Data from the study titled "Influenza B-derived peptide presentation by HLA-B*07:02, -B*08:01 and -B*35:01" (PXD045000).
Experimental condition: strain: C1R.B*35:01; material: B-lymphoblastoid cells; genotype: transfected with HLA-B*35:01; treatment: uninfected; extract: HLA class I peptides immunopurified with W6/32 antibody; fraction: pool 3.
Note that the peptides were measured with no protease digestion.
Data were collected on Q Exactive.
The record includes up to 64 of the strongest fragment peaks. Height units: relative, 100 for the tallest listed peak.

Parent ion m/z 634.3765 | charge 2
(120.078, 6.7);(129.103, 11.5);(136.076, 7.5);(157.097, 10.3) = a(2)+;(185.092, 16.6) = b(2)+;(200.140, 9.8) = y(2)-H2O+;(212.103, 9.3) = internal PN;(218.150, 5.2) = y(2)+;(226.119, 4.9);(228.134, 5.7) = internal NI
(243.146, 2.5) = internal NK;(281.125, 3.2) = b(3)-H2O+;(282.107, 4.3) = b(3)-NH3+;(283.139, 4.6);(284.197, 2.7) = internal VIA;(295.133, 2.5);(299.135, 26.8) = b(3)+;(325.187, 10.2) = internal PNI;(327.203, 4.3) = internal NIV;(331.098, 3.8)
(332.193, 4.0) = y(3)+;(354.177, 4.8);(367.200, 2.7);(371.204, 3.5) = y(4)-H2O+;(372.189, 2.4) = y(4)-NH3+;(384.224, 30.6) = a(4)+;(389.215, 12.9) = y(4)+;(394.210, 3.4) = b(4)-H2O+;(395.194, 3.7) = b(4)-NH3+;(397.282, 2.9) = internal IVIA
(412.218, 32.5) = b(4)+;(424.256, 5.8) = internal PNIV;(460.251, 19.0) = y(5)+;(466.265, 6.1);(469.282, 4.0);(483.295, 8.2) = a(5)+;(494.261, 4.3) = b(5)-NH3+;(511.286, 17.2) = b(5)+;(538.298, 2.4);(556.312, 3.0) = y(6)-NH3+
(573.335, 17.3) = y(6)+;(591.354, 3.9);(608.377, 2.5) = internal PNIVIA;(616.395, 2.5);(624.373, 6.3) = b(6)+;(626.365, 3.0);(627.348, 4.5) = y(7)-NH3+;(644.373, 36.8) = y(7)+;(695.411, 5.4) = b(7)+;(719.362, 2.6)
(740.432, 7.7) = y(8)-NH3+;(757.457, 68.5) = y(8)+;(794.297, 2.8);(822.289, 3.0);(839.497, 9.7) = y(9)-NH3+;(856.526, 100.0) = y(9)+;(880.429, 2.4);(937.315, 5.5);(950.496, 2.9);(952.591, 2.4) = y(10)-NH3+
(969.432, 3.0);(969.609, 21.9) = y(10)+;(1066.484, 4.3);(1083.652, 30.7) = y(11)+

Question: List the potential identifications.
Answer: SPNIVIALAGNKA (prob. 99%)